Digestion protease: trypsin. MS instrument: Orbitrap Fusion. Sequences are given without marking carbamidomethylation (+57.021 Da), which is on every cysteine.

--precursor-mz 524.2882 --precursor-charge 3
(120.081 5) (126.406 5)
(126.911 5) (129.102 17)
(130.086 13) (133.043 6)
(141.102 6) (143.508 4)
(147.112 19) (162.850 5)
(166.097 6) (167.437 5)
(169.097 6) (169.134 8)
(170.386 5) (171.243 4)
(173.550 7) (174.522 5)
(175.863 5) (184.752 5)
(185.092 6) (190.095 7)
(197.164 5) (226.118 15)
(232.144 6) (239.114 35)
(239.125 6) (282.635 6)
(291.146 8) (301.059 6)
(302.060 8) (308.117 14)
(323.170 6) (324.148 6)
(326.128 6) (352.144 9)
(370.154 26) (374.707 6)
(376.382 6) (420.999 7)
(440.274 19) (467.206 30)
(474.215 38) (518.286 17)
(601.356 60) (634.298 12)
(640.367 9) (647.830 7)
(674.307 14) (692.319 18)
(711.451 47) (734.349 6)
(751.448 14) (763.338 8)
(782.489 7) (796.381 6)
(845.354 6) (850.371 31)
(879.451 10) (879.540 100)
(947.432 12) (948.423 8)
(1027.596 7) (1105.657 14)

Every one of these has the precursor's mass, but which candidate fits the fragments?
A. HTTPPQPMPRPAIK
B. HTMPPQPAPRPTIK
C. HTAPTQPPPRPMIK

Which one? B, HTMPPQPAPRPTIK. Looking at matched b and y ions, we get 2 for A, 11 for B and 2 for C.

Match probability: 99%
Peak annotations: y1-H2O+ 129.102, y1-NH3+ 130.086, internal-PA-CO 141.102, y1+ 147.112, internal-PA 169.097, internal-PQ 226.118, b2+ 239.114, b5++ 282.635, internal-PPQ 323.170, b3-H2O+ 352.144, b3+ 370.154, y8++ 440.274, b4+ 467.206, prec-H2O+++ 518.286, y11++ 601.356, b6-H2O+ 674.307, b6+ 692.319, y6+ 711.451, y7+ 782.489, y8+ 879.540